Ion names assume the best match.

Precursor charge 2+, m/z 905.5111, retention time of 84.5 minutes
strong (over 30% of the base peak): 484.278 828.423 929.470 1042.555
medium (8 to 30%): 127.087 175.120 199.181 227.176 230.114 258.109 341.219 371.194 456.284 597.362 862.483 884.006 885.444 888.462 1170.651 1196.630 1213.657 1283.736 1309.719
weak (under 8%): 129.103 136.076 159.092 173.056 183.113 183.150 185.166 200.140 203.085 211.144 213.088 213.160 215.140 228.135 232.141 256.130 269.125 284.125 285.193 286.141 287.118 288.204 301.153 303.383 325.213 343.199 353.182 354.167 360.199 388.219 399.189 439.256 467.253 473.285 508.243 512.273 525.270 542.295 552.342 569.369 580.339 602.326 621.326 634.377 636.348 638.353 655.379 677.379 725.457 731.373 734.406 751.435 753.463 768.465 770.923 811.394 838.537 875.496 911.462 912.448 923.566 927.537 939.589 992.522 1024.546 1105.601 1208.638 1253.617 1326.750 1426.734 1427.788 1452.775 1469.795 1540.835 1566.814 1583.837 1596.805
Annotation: 175.120 is y1 +R, 232.141 is y2 +G, 360.199 is y3 +Q, 473.285 is y4 +L, 602.326 is y5 +E, 731.373 is y6 +E, 828.423 is y7 +P, 929.470 is y8 +T, 1042.555 is y9 +L, 1170.651 is y10 +K, 1283.736 is y11 +L, 1469.795 is y12 +E[+57.0215], 1583.837 is y13 +N, 227.176 is b2 +LI, 341.219 is b3 +N, 768.465 is b6 +E[+57.0215]LK, 811.394 is y7-17, 911.462 is y8-18, 912.448 is y8-17, 1024.546 is y9-18, 1452.775 is y12-17, 1566.814 is y13-17, 751.435 is b6-17, 199.181 is a2, 200.140 is IN-28 internal, 215.140 is LT internal, 228.135 is IN internal, 353.182 is ELQ-18 internal, 371.194 is ELQ internal, 542.295 is NE[+57.0215]LK internal
Interpretation: LINE[+57.0215]LKLTPEELQGR (very likely)
Calculated mass: 1808.9996 Da | Mass error: +4.4 ppm | Share of listed intensity explained: 53% | Bonds covered: 13 of 14 | Neutral mass: 1809.008 Da | Order not fixed by the main ion series: none

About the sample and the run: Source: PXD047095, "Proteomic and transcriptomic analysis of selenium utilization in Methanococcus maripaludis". Organism: Methanococcus maripaludis. The sample: strain: JJ (DSM 2067); genome: CP026606; material: cells; medium: McSe medium. Peptides were produced with trypsin as the protease. Fragmentation was carried out by HCD, with Q Exactive as the instrument.